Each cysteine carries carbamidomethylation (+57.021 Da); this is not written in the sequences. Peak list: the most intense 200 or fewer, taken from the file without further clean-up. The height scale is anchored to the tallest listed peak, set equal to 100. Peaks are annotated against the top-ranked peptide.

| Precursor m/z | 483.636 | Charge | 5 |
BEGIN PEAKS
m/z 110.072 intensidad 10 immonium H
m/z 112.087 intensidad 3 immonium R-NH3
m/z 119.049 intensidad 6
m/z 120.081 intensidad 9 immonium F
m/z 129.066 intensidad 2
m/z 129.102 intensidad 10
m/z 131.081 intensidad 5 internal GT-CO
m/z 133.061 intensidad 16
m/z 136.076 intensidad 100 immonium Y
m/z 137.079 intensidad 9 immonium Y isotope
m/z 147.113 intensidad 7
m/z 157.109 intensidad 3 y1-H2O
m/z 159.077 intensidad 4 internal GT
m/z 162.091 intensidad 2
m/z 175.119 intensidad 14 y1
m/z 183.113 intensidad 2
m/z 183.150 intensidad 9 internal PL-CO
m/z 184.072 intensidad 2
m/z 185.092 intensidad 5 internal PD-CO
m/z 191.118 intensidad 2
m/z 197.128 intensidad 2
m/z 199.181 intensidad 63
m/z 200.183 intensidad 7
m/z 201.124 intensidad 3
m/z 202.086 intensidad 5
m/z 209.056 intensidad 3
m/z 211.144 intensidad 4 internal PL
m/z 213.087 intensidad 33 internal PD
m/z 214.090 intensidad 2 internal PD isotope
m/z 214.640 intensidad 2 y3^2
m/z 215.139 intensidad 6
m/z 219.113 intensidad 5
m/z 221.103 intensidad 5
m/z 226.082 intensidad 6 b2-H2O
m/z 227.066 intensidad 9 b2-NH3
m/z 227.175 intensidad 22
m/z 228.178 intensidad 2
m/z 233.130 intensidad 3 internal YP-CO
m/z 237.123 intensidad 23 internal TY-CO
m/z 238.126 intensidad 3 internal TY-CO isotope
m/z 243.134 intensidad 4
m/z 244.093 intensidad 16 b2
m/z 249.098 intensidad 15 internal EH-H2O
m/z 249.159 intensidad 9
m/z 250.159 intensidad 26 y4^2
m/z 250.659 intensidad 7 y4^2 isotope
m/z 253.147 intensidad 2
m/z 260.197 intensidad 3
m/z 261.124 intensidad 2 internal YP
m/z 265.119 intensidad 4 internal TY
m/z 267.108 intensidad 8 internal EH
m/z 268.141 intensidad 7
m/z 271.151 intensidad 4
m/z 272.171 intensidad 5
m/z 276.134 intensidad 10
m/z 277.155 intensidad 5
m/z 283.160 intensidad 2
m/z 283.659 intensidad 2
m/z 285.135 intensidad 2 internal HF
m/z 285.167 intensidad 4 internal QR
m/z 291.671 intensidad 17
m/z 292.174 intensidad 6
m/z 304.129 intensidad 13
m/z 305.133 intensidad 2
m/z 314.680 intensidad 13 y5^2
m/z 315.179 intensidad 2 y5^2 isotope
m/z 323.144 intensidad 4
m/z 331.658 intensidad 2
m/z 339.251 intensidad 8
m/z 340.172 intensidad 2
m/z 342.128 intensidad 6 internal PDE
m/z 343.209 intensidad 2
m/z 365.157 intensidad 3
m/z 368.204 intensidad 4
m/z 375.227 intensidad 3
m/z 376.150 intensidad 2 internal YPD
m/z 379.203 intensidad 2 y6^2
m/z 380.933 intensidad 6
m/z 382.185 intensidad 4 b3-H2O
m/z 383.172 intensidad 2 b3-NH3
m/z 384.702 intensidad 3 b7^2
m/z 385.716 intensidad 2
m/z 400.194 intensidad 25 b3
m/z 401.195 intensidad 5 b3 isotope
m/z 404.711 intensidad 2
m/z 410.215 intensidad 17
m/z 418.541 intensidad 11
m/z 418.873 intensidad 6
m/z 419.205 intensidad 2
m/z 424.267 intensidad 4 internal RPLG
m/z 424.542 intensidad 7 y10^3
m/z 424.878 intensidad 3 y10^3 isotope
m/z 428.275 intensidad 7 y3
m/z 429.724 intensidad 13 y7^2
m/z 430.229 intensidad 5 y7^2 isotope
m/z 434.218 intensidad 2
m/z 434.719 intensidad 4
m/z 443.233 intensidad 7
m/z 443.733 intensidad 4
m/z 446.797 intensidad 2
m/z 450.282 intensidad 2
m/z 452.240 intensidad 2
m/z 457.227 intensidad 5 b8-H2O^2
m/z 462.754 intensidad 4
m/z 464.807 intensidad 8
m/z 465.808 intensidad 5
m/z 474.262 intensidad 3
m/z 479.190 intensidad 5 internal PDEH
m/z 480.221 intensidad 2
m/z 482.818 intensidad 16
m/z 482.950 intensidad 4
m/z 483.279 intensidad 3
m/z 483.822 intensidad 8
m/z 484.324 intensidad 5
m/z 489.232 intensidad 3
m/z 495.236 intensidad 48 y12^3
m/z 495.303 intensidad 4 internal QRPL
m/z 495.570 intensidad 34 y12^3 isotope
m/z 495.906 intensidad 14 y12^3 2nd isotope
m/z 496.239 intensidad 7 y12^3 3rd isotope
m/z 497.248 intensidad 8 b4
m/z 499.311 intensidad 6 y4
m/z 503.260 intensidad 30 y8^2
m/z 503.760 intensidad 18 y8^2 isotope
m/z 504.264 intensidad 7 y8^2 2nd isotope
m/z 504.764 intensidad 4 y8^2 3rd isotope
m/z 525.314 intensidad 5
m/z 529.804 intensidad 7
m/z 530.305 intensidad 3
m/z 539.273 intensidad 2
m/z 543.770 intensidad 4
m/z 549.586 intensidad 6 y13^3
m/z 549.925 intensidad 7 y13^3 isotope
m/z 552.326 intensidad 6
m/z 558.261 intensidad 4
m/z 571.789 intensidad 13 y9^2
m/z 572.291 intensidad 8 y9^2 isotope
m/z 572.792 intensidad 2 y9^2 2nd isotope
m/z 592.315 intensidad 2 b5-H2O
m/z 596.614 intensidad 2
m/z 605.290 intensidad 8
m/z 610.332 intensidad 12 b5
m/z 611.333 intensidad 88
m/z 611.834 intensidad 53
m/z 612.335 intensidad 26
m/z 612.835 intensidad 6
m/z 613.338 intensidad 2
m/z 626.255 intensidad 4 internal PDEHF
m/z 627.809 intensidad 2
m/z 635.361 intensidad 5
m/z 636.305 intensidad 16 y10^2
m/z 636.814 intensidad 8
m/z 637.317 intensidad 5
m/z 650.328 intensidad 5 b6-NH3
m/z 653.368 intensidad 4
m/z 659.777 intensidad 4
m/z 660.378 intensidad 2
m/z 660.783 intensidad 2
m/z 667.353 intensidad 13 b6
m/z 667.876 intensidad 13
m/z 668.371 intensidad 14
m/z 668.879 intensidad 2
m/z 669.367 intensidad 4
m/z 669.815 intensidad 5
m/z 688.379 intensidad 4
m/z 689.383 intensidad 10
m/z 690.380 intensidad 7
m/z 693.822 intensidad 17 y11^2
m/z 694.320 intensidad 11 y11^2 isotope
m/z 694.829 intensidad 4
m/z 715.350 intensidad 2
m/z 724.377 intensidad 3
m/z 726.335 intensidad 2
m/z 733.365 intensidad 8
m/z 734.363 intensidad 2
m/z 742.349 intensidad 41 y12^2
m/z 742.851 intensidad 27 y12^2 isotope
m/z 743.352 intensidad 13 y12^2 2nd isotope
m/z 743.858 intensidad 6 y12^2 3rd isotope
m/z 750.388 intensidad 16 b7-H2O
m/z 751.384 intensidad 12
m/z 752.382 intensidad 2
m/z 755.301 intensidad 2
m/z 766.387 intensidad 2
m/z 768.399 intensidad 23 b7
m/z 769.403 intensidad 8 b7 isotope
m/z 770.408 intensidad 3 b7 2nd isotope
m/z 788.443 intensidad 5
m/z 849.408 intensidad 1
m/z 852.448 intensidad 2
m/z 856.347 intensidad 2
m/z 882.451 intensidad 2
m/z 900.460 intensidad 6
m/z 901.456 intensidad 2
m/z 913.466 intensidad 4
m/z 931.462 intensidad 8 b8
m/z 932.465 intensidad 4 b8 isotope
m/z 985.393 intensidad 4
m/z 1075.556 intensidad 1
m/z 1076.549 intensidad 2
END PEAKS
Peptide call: DQRPLGTYPDEHFTEEAPRR (99%)
PTMs: none
Explained intensity: 53%
Residues the ladder does not order: D1-Q2, P18-R19

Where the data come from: The biological source of the sample is Homo sapiens. Precursors were fragmented using HCD.